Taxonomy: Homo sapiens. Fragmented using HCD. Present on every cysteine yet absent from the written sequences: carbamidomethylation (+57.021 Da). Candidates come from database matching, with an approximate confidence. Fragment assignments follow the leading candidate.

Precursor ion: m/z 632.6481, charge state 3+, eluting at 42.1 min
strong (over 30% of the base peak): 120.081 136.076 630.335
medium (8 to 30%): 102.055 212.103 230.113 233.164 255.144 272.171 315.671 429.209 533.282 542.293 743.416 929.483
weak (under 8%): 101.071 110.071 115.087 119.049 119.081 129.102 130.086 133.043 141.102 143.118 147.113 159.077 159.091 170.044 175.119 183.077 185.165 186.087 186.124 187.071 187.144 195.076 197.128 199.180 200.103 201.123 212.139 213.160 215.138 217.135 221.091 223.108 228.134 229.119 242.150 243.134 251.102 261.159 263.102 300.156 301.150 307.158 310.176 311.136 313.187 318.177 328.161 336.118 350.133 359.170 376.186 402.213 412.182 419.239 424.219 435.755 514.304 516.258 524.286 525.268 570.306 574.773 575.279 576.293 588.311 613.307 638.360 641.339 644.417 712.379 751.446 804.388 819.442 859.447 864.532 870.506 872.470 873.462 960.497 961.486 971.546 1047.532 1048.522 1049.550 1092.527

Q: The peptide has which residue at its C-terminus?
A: The residue is arginine (R).

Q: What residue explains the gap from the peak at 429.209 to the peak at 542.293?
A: Subtraction gives 113.084, which matches the residue mass of leucine or isoleucine (L/I) (113.084).

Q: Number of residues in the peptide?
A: Residues: 16.

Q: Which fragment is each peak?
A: y1 +R (175.119); y2 +P (272.171); y3 +F (419.239); y4 +N (533.282); y5 +P (630.335); y5 2+ (315.671); y6 +I (743.416); y8 +GE (929.483); b2 +TQ (230.113); b3 +A (301.150); b4 +Q (429.209); b5 +I (542.293); b7 +FD (804.388); y2-NH3 (255.144); y3-NH3 (402.213); y4-NH3 (516.258); y5-NH3 (613.307); y5-NH3 2+ (307.158); b2-H2O (212.103); b4-NH3 (412.182); b5-H2O (524.286); b5-NH3 (525.268); internal GE-CO (159.077); internal GE (187.071); internal QA (200.103); internal EI-CO (215.138); internal YG (221.091); internal IF-CO (233.164); internal QI (242.150); internal EI (243.134); internal IF (261.159); internal FD (263.102); internal GEI (300.156); internal AQI (313.187); internal QAQ (328.161); internal DYG (336.118); internal YGE (350.133); internal PNF (359.170); internal IFD (376.186); imm Q (101.071); imm E (102.055); imm F (120.081); imm Y (136.076)

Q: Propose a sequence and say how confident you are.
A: TQAQIFDYGEIPNFPR [99%]

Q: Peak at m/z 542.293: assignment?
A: Peak m/z 542.293 -> b5: the first 5 residues (TQAQI), charge 1+.

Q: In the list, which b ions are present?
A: b2, b3, b4, b5 and b7.

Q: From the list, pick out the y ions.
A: y1, y2, y3, y4, y5, y6 and y8.

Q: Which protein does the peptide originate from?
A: Purine nucleoside phosphorylase (PNP, P00491), residues 43 to 58.